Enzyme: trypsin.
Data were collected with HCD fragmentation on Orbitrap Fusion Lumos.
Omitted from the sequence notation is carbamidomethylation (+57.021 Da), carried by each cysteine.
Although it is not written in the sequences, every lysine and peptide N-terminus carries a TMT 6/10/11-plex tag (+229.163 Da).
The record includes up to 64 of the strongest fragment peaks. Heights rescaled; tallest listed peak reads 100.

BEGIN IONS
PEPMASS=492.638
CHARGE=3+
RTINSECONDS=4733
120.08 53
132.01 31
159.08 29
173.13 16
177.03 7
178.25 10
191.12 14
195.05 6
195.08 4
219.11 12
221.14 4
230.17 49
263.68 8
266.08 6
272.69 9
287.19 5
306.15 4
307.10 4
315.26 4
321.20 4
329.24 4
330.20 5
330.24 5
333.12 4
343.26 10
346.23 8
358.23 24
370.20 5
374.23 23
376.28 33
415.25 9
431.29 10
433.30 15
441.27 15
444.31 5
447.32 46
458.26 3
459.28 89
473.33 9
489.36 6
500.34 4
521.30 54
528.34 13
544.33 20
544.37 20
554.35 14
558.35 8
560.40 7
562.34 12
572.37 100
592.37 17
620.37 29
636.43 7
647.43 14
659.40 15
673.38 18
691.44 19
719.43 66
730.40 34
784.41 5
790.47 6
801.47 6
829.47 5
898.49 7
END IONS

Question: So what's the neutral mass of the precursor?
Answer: By the relation M = (m/z − 1.00728) × 3, M is 1474.892 Da.

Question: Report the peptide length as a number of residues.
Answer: The peptide is 10 residues long.

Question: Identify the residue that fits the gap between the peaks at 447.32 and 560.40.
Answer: The spacing of 113.08 matches leucine or isoleucine (L/I), whose residue mass is 113.08.

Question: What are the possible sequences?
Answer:
* ITNDGVSIAK: 99%

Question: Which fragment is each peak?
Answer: 230.17 intact tag | 447.32 y2 | 730.40 b5 | 376.28 y1 | 673.38 b4 | 647.43 y4 | 343.26 b1 | 558.35 b3 | 898.49 b7-H2O | 560.40 y3 | 801.47 a6 | 444.31 b2 | 829.47 b6 | 315.26 a1

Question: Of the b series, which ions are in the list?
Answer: b1, b2, b3, b4, b5 and b6.

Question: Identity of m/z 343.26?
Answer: The m/z 343.26 peak is b1, meaning the first residue (I), charge 1+.